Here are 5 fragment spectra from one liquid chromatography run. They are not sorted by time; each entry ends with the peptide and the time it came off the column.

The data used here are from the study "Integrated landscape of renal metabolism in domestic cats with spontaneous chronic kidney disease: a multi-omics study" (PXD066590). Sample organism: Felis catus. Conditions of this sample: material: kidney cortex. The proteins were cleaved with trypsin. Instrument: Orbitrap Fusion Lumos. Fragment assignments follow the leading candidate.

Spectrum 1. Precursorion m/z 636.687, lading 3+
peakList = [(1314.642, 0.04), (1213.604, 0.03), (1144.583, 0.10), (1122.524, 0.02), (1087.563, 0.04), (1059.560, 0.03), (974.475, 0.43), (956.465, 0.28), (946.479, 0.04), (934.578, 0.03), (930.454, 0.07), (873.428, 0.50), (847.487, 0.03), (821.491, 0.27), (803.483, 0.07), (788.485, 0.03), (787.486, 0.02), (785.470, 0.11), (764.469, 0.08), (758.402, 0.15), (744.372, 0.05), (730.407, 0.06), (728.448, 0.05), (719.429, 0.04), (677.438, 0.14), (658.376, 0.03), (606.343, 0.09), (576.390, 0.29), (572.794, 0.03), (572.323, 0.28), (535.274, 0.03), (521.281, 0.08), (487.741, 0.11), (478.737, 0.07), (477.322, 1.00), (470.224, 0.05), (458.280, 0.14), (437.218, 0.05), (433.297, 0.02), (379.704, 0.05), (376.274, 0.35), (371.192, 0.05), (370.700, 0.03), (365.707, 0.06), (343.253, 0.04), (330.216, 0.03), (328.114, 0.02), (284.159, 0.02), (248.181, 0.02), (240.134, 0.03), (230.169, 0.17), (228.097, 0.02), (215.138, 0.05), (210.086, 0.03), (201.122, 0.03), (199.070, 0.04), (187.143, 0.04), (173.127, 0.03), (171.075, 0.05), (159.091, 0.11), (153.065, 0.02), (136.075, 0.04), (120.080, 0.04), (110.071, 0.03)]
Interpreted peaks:
  376.274 y1 +K[TMT6plex]
  477.322 y2 +T
  576.390 y3 +V
  677.438 y4 +T
  764.469 y5 +S
  821.491 y6 +G
  934.578 y7 +L
  343.253 b1 +[TMT6plex]-L
  458.280 b2 +D
  572.323 b3 +N
  758.402 b4 +W
  873.428 b5 +D
  974.475 b6 +T
  1087.563 b7 +L
  1144.583 b8 +G
  330.216 y4-H2O++
  803.483 y6-H2O
  956.465 b6-H2O
  1213.604 b9-H2O
  1314.642 b10-H2O
  730.407 a4
  946.479 a6
  1059.560 a7
  173.127 internal-TV-CO
  187.143 internal-TL-CO
  201.122 internal-TV
  215.138 internal-TL
  159.091 W immonium
  230.169 tag ion
Likeliest peptide: [TMT6plex]-LDNWDTLGSTVTK[TMT6plex], high
Retention time: 128.3 min

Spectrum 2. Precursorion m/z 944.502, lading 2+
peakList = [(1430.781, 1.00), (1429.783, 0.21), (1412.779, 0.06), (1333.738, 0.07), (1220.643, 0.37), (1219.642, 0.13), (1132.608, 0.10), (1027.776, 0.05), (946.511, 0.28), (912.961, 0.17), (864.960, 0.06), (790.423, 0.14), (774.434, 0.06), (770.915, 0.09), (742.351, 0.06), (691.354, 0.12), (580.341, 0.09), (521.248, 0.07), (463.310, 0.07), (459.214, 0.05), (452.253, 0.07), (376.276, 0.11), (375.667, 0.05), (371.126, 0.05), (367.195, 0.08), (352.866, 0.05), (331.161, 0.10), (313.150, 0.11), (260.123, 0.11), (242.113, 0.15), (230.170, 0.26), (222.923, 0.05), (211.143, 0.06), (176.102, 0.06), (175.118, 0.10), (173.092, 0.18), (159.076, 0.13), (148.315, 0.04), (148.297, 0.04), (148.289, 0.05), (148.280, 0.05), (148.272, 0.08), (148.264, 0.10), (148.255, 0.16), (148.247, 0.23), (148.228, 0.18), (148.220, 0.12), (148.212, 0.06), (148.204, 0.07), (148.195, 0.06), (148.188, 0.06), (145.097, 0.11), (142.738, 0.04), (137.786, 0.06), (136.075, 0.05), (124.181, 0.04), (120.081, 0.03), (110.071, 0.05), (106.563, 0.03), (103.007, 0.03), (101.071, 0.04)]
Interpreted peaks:
  175.118 y1 +R
  521.248 y5
  691.354 y7 +GL
  790.423 y8 +V
  946.511 y10 +GV
  1132.608 y12 +SV
  1219.642 y13 +S
  1429.783 y15 +PI
  173.092 b2 +TA
  260.123 b3 +S
  331.161 b4 +A
  459.214 b5 +Q
  770.915 y16-NH3++
  242.113 b3-H2O
  313.150 b4-H2O
  145.097 a2
  101.071 Q immonium
Likeliest peptide: TASAQPISSVGVVGLGTMGR, high
Retention time: 106.8 min

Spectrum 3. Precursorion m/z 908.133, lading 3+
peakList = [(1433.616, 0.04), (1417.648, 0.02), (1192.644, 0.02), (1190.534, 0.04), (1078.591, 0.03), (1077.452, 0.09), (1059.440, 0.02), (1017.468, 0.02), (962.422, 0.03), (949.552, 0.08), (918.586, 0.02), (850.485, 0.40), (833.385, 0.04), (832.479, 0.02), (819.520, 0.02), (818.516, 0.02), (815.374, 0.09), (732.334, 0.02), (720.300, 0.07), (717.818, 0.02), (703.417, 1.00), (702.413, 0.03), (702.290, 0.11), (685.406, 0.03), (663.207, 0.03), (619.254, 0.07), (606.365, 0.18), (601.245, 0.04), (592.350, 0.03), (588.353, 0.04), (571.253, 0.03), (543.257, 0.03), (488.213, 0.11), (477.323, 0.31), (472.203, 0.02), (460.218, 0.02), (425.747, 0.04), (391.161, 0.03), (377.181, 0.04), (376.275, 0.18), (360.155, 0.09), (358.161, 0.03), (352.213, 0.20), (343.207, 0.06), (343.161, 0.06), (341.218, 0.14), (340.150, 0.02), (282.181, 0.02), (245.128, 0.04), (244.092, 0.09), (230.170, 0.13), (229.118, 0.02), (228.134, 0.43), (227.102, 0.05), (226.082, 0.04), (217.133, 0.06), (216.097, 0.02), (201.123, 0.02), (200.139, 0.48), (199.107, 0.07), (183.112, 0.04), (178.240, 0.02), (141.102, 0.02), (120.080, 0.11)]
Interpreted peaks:
  376.275 y1 +K[TMT6plex]
  477.323 y2 +T
  606.365 y3 +E
  703.417 y4 +P
  352.213 y4++
  850.485 y5 +F
  425.747 y5++
  949.552 y6 +V
  1078.591 y7 +E
  1192.644 y8 +N
  228.134 b2 +NI
  341.218 b3 +I
  588.353 y3-H2O
  685.406 y4-H2O
  343.207 y4-H2O++
  832.479 y5-H2O
  200.139 a2
  199.107 internal-PE-CO
  201.123 internal-DL-CO
  216.097 internal-DQ-CO
  217.133 internal-PF-CO
  227.102 internal-PE
  229.118 internal-DL
  244.092 internal-DQ
  245.128 internal-PF
  340.150 internal-IED-H2O
  343.161 internal-DLN
  358.161 internal-IED
  360.155 internal-PFD
  391.161 internal-FDQ
  472.203 internal-EDLN
  488.213 internal-PFDQ
  619.254 internal-PFDQM
  720.300 internal-PFDQMT
  120.080 F immonium
  230.170 tag ion
Likeliest peptide: NIIPFDQMTIEDLNEVFPETK[TMT6plex], high
Retention time: 158.7 min

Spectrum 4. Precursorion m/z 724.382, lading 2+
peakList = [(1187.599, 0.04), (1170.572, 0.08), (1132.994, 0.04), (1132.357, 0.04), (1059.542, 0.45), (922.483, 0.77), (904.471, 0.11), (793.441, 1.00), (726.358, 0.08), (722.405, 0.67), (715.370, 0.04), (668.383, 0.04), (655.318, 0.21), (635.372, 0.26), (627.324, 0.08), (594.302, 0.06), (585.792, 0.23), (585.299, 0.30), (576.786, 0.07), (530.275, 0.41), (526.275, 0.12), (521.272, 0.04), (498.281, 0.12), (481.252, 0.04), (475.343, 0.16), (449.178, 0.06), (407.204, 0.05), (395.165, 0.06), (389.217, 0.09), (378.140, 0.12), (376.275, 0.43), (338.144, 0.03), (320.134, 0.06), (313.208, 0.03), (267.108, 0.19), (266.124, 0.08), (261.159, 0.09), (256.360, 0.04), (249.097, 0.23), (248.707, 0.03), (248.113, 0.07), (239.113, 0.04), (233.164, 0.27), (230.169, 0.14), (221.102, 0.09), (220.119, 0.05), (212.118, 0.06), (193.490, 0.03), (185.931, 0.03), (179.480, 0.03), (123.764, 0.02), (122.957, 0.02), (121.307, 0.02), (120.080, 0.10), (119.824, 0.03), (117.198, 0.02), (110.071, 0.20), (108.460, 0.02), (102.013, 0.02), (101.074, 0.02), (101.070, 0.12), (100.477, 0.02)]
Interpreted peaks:
  376.275 y1 +K[TMT6plex]
  475.343 y2 +V
  635.372 y3 +C[Carbamidomethyl]
  722.405 y4 +S
  793.441 y5 +A
  922.483 y6 +E
  1059.542 y7 +H
  530.275 y7++
  1187.599 y8 +Q
  594.302 y8++
  261.159 b2 +FI
  389.217 b3 +Q
  526.275 b4 +H
  655.318 b5 +E
  726.358 b6 +A
  904.471 y6-H2O
  521.272 y7-H2O++
  1170.572 y8-NH3
  585.299 y8-H2O++
  585.792 y8-NH3++
  233.164 a2
  498.281 a4
  627.324 a5
  715.370 prec-H2O++
  239.113 internal-HE-CO
  249.097 internal-HE-H2O
  266.124 internal-QH
  267.108 internal-HE
  320.134 internal-HEA-H2O
  338.144 internal-HEA
  395.165 internal-QHE
  101.070 Q immonium
  110.071 H immonium
  120.080 F immonium
  230.169 tag ion
Likeliest peptide: FIQHEASC[Carbamidomethyl]VK[TMT6plex], high
Retention time: 21.7 min

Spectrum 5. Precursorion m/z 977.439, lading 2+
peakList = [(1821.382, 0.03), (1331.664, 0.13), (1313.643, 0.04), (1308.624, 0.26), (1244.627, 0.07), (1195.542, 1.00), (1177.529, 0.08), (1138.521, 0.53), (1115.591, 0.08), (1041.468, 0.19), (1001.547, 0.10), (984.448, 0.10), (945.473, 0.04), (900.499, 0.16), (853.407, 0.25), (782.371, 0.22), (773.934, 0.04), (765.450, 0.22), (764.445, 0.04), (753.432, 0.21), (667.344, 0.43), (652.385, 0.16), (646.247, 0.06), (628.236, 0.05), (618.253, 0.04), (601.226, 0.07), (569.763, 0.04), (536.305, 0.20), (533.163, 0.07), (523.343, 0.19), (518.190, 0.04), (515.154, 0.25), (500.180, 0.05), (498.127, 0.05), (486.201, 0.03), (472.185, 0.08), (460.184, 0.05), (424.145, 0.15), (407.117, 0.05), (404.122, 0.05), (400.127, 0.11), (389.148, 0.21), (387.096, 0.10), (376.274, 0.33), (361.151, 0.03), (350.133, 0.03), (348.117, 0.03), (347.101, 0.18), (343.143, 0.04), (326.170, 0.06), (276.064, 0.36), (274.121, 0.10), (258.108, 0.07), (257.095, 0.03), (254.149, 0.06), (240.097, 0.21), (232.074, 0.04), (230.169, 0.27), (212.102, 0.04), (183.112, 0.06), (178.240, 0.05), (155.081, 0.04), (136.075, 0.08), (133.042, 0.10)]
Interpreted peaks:
  376.274 y1 +K[TMT6plex]
  536.305 y2 +C[Carbamidomethyl]
  667.344 y3 +M
  782.371 y4 +D
  853.407 y5 +A
  984.448 y6 +M
  1041.468 y7 +G
  1138.521 y8 +P
  569.763 y8++
  1195.542 y9 +G
  1308.624 y10 +L
  258.108 b2 +EQ
  533.163 b4 +C[Carbamidomethyl]D
  646.247 b5 +L
  1177.529 y9-H2O
  240.097 b2-H2O
  400.127 b3-H2O
  515.154 b4-H2O
  628.236 b5-H2O
  618.253 a5
  155.081 internal-GP
  212.102 internal-GPG
  276.064 internal-C[Carbamidomethyl]D
  343.143 internal-GPGM
  389.148 internal-C[Carbamidomethyl]DL
  404.122 internal-QC[Carbamidomethyl]D
  472.185 internal-PGMAD
  133.042 C(cam) immonium
  230.169 tag ion
Likeliest peptide: EQC[Carbamidomethyl]DLLGPGMADMC[Carbamidomethyl]K[TMT6plex], high
Retention time: 110.7 min